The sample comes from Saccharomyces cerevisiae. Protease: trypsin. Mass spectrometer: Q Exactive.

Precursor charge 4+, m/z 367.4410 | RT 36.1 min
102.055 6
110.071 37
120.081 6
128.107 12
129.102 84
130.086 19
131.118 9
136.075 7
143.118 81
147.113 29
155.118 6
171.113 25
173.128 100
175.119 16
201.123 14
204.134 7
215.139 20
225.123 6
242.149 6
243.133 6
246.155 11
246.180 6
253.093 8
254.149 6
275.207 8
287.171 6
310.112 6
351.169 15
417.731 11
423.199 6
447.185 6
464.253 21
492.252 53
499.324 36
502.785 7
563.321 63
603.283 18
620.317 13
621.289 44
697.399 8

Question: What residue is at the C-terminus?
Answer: Lysine, symbol K.

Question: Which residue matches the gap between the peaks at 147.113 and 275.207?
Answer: The difference is 128.094, which corresponds to lysine (K), residue mass 128.095.

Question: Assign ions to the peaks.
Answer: [(147.113, "y1"), (275.207, "y2"), (697.399, "y6"), (417.731, "y7^2"), (502.785, "y9^2"), (201.123, "b2"), (129.102, "y1-H2O"), (130.086, "y1-NH3"), (173.128, "a2"), (310.112, "int. HDG"), (423.199, "int. DGIH"), (110.071, "immonium H")]

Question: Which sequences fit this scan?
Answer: SIM[Oxidation]DGIHDGHIKK (confidence 0.99)